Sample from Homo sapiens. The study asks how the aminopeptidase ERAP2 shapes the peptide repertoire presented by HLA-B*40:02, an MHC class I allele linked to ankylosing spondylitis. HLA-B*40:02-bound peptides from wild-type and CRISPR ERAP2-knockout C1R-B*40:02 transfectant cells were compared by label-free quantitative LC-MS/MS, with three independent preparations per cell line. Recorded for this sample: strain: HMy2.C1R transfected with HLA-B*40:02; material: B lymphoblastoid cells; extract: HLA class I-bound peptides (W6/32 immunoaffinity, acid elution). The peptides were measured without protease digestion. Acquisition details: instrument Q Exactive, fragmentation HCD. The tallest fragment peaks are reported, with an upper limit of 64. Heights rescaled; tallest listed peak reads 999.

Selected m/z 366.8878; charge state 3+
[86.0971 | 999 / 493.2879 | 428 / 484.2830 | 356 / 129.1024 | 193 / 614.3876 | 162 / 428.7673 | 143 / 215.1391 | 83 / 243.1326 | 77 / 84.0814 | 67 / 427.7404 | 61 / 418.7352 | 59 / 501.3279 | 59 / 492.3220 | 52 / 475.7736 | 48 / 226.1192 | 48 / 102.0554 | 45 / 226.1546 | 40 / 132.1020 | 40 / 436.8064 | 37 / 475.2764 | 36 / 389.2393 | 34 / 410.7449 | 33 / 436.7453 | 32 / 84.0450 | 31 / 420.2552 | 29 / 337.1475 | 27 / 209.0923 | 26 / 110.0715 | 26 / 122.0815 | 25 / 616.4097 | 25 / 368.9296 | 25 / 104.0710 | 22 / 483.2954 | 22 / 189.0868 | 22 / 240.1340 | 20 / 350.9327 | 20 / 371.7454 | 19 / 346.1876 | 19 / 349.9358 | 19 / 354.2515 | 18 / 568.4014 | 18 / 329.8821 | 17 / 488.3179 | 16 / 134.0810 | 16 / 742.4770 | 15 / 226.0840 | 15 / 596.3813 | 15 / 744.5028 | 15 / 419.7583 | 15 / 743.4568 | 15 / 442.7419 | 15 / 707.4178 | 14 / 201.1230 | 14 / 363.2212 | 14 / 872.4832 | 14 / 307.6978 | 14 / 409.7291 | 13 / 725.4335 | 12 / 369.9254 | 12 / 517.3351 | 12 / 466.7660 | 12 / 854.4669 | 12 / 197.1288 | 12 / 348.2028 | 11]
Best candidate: IENKPKKEL
Confidence: confident
Modifications: none | Elemental formula: C49H87N13O15 | Calculated mass: 1097.6445 Da | Explained intensity: 71% | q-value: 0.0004 | Protein's organism: Homo sapiens
Matched peaks: 86.10 [imm(L/I)], 493.29 [y8^2], 484.28 [b8^2], 614.39 [y5], 428.77 [y7^2], 215.14 [a2], 243.13 [b2], 84.08 [imm(K-NH3)], 475.77 [b8-NH3^2], 102.06 [imm(E)], 226.15 [internal-KP], 132.10 [y1], 475.28 [b8-H2O^2], 389.24 [y3], 84.05 [imm(E-H2O)], 420.26 [y7-NH3^2], 483.30 [internal-PKKE], 371.75 [y6^2], 354.25 [internal-KPK], 742.48 [y6], 596.38 [y5-H2O], 419.76 [b7^2], 307.70 [y5^2], 517.34 [y4]